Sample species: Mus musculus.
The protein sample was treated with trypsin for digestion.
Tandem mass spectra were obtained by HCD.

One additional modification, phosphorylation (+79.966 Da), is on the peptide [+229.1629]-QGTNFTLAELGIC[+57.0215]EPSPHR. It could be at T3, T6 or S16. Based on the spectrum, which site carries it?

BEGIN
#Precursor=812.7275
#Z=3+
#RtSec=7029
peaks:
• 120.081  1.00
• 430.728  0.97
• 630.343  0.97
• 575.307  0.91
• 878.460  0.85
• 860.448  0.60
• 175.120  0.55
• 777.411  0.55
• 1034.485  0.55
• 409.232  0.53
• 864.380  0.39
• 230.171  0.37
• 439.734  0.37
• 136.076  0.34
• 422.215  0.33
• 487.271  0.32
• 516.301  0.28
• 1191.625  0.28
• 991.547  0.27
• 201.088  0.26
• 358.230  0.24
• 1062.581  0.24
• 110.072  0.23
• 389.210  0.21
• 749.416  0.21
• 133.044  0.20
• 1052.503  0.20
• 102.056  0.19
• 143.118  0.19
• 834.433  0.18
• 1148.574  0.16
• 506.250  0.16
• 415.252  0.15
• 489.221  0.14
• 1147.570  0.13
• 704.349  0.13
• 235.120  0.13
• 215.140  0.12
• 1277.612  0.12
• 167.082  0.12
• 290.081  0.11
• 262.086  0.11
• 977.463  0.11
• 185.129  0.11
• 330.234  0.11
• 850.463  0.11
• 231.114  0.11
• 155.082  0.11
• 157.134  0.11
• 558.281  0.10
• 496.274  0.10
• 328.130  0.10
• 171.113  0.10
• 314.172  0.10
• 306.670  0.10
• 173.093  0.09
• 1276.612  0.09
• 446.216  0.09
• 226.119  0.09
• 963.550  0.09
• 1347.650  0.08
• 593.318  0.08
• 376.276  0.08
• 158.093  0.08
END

The peptide is [+229.1629]-QGTNFTLAELGIC[+57.0215]EPS[+79.9663]PHR, with the modification on S16. Ion evidence (b6 at 878.460, b7 at 991.547 and b9 at 1191.625) fits S16, not T6. The ion evidence from b4 at 630.343, b5 at 777.411 and b6 at 878.460 matches a modified S16 and not a modification on T3.

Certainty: 0.99
Identified fragments:
  175.12 y1
  409.23 y3
  358.23 b1
  415.25 b2
  516.30 b3
  630.34 b4
  777.41 b5
  878.46 b6
  991.55 b7
  1062.58 b8
  1191.63 b9
  158.09 y1-NH3
  575.31 y5-H3PO4
  704.35 y6-H3PO4
  864.38 y7-H3PO4
  977.46 y8-H3PO4
  1034.49 y9-H3PO4
  1147.57 y10-H3PO4
  1276.61 y11-H3PO4
  1347.65 y12-H3PO4
  860.45 b6-H2O
  330.23 a1
  749.42 a5
  850.46 a6
  963.55 a7
  143.12 internal LG-CO
  157.13 internal LA-CO
  171.11 internal LG
  173.09 internal AE-CO
  185.13 internal LA
  201.09 internal AE
  215.14 internal TL
  235.12 internal PH
  262.09 internal C[+57.0215]E-CO
  290.08 internal C[+57.0215]E
  314.17 internal LAE
  102.06 immonium E
  110.07 immonium H
  120.08 immonium F
  133.04 immonium C(cam)
  230.17 tag ion
  1148.57 y10-H3PO4 M+1
  1277.61 y11-H3PO4 M+1